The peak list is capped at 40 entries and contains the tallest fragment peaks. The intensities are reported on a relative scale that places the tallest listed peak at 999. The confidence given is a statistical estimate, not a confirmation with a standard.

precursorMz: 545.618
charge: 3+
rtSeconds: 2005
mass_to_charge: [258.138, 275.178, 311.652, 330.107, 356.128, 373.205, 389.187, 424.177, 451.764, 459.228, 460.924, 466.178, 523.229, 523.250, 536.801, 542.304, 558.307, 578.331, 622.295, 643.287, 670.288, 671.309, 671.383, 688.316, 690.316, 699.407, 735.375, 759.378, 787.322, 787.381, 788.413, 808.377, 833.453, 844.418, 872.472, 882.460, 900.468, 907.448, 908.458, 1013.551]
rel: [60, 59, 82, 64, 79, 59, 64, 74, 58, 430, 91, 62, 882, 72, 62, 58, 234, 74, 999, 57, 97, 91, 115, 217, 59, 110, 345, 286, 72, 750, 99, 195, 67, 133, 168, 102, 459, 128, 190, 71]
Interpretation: KSDIDEVILVGGM[+15.9949]SR
Est. probability: 0.90
Modifications: oxidation on M13; Share of listed intensity explained: 63%; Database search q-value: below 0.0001; Protein: Chaperone protein DnaK (dnaK, P20442); Taxon: Caulobacter vibrioides; Observed mass: 1633.832 Da
Peak identities: 311.65 y6++, 459.23 y5-CH4SO, 523.23 y5, 622.30 y6, 671.38 y7-CH4SO, 688.32 b6, 735.38 y7, 787.38 b7, 872.47 a8, 882.46 b8-H2O, 900.47 b8, 1013.55 b9

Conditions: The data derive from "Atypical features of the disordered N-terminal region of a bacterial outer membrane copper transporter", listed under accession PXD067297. The sample is from Caulobacter vibrioides NA1000. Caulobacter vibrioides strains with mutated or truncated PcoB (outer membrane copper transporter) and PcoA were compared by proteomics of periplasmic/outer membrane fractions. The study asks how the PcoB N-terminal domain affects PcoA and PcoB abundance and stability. Experimental condition: strain: NA1000; medium: PYE. Digestion protease: trypsin. These spectra were measured on timsTOF Pro.